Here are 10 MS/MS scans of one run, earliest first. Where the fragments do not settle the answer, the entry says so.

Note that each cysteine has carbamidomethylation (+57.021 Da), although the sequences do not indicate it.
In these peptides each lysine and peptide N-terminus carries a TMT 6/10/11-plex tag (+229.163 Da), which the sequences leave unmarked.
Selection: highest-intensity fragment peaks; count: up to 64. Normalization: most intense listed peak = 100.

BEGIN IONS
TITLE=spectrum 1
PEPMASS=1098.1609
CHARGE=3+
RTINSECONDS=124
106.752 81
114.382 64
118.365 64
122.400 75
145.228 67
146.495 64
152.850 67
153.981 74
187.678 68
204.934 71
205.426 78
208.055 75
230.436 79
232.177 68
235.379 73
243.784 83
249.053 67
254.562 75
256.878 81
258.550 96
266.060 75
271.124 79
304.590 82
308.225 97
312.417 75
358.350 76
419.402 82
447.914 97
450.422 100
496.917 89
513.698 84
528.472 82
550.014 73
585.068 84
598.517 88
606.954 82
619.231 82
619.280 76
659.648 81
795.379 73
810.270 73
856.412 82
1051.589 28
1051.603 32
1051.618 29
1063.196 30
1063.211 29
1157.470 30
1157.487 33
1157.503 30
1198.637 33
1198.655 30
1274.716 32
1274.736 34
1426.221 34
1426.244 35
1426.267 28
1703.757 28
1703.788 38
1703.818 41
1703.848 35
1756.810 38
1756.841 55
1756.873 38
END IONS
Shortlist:
- DCNGTVADIVMMDDCRLVMCESDK	50%
- NGFLDMYRYTYSCCTPNGSERANMR	15%
Another sequence also explains some of the peaks.
Assignments, taking the likeliest candidate:
ion	m/z
b3	619.280
y12	1756.810

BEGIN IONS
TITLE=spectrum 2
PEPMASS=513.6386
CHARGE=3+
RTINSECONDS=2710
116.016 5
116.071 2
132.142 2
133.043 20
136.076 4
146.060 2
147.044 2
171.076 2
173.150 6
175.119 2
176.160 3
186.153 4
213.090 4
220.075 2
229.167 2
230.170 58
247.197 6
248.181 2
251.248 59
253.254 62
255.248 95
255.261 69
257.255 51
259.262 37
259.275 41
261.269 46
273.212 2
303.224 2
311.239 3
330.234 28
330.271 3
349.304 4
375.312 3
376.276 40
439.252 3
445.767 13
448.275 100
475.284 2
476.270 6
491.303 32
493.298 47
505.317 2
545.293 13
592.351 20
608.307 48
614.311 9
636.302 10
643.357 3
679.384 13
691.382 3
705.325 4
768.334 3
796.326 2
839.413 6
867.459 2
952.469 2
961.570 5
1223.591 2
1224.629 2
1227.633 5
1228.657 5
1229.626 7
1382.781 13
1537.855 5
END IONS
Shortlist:
- KSSTGEDK	45%
- GDTKSSEK	5%
Another sequence also explains some of the peaks.
Assignments, taking the likeliest candidate:
ion	m/z
cleaved tag	230.170
y1	376.276
y2	491.303
y7	952.469

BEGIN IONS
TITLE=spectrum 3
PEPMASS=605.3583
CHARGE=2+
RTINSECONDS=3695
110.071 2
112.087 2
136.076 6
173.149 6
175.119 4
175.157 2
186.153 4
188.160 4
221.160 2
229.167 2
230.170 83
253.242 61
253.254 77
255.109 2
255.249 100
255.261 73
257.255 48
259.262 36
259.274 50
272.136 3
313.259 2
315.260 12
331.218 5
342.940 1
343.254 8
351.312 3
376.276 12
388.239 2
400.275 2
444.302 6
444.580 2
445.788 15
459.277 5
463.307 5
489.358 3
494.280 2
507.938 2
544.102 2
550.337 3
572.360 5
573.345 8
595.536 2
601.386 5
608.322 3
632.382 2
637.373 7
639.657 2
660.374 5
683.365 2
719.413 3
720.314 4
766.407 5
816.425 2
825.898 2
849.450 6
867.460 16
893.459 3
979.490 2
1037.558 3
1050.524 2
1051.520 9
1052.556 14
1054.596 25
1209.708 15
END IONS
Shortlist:
- ITESSSK	90%
Modified residues: only the fixed ones | Elemental formula: C46[13C]8H94N10[15N]2O18 | Precursor error: +0.2 ppm | Residues the ladder does not order: none
Assignments:
ion	m/z
cleaved tag	230.170
a1	315.260
b1	343.254
y1	376.276
b2	444.302
y2	463.307
y3	550.337
b3	573.345
a4	632.382
y4	637.373
b4	660.374
y5	766.407
b6-H2O	816.425
y6-H2O	849.450
y6	867.460
p	1209.708

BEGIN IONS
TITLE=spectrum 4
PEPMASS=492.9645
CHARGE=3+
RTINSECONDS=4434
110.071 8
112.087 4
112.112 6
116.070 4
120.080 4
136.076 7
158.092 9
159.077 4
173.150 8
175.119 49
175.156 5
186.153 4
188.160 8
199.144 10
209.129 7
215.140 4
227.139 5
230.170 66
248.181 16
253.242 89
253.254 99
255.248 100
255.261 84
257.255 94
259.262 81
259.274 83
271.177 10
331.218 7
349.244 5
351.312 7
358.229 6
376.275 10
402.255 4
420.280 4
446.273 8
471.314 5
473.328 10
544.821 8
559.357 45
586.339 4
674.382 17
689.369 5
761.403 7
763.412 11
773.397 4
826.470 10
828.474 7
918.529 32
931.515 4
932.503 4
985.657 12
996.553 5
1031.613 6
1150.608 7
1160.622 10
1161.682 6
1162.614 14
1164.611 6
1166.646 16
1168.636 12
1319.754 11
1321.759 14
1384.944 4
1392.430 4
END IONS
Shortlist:
- TKDDIGTLR	90%
Modified residues: only the fixed ones | Elemental formula: C58[13C]8H115N15[15N]2O20 | Precursor error: +0.2 ppm | Residues the ladder does not order: K2-D3, T7-L8
Assignments:
ion	m/z
imm(R-NH3)	112.087
y1-NH3	158.092
y1	175.119
cleaved tag	230.170
y2-NH3	271.177
b1	331.218
b3(2+)	402.255
y4	446.273
b6(2+)	544.821
y5	559.357
b7-H2O(2+)	586.339
y6	674.382
b4	918.529
b5	1031.613

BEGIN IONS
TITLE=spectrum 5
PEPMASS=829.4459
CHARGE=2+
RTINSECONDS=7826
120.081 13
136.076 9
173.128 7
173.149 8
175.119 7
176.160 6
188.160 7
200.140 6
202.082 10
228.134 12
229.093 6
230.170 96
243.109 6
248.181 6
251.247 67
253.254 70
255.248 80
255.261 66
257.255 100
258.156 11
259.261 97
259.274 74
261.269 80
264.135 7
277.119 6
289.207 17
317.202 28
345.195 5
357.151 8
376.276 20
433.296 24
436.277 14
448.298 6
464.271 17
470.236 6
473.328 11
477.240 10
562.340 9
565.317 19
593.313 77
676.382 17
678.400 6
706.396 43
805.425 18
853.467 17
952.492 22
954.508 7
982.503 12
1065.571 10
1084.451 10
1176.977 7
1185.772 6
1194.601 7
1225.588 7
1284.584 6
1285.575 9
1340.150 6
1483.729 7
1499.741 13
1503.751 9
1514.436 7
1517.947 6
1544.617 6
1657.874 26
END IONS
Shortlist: no peptide assigned

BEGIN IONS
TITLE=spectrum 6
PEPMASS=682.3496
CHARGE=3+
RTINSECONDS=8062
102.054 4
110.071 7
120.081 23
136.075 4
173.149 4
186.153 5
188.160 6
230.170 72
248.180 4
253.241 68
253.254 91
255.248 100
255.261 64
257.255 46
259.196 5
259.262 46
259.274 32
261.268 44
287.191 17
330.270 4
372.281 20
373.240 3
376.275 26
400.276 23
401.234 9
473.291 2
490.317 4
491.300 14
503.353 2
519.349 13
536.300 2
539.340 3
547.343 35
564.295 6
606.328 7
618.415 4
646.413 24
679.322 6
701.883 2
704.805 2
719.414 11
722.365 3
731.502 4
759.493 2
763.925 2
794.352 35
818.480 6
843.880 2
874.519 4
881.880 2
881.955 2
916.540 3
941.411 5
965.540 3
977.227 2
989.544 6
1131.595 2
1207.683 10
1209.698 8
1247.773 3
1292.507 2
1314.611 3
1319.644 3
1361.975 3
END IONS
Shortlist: no confident match
Part of the spectrum fits: GLFVIDDK, 2+, precursor 682.91. Ions: y1 376.275, b2 400.276, y2 491.300, b3 547.343, y3 606.328, b4 646.413, y4 719.414, b5 759.493, y5 818.480, b6 874.519, b7 989.544

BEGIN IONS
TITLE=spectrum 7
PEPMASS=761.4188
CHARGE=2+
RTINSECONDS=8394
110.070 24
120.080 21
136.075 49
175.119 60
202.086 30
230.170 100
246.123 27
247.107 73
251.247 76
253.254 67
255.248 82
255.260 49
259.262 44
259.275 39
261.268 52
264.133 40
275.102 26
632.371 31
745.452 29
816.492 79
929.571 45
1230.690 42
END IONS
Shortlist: unknown

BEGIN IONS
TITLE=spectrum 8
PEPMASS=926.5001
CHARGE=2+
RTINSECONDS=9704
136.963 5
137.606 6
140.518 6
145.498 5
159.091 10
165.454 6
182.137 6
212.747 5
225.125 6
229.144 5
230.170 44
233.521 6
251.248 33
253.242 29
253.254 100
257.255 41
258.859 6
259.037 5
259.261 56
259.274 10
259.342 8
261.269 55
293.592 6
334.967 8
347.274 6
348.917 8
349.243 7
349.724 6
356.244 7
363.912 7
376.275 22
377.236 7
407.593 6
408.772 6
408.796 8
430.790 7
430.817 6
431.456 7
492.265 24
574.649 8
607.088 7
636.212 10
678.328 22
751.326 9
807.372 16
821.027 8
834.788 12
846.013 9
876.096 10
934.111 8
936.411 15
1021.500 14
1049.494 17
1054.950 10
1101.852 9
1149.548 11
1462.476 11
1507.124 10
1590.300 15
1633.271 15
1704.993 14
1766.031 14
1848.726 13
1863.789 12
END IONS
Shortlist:
- FDADEELQWIK	90%
Modified residues: only the fixed ones | Elemental formula: C80[13C]8H132N16[15N]2O25 | Precursor error: +2.0 ppm | Residues the ladder does not order: A3-D4, Q8-I10
Assignments:
ion	m/z
imm(W)	159.091
cleaved tag	230.170
a1	349.243
y1	376.275
b1	377.236
b2	492.265
b4	678.328
b5	807.372
b6	936.411
a7	1021.500
b7	1049.494

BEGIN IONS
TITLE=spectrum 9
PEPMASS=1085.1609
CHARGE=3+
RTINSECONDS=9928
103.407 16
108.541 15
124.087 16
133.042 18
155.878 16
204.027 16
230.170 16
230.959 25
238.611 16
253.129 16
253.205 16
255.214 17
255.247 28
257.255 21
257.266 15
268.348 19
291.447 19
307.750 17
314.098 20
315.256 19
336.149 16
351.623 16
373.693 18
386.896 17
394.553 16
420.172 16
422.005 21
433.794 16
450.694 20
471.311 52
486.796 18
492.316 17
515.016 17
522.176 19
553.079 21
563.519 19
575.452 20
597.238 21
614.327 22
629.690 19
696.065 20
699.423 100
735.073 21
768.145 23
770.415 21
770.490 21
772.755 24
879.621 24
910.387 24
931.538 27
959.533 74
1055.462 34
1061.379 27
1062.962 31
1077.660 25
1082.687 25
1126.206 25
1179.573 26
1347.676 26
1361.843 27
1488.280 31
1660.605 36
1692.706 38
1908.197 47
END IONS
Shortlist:
- IQIDPYLEDSMCSSCGIQQGPYFCR	60%
Assignments:
ion	m/z
imm(C(cam))	133.042
cleaved tag	230.170
a1	315.256
b2	471.311
b4	699.423
y7-NH3	910.387
b6	959.533
y8	1055.462

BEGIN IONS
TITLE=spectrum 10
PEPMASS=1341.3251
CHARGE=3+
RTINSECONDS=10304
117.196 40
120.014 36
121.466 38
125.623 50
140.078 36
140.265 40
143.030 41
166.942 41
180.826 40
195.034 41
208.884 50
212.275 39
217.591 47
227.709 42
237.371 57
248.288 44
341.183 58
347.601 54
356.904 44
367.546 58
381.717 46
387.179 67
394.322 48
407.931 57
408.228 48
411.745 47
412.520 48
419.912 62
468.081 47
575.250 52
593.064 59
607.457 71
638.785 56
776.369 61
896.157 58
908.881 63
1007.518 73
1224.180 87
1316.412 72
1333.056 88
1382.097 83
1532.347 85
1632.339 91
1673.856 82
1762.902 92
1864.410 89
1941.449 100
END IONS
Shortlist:
- TDNTDFAFYFVIVASVFAFAASACLGGYTYM[Oxidation]K	50%
- MEARMSSSSTSSSQSFSGFSISQKTTSVSYSHR at M+1	20%
Another sequence also explains some of the peaks.
Assignments, taking the likeliest candidate:
ion	m/z
b5	776.369
y6	1007.518
b13	1762.902

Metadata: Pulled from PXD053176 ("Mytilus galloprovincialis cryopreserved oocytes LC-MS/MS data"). The sample was taken from Mytilus galloprovincialis. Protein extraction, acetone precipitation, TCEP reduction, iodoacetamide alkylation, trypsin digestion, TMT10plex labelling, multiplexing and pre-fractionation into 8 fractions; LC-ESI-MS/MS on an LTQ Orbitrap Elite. Sample details: material: oocytes; multiplexed conditions: seawater control, DMSO 1.5 M, ethylene glycol 1.5 M, each cryoprotectant with flash freezing or monitored slow freezing; fraction: 4. For digestion, trypsin was used. Acquisition was done on LTQ Orbitrap Elite.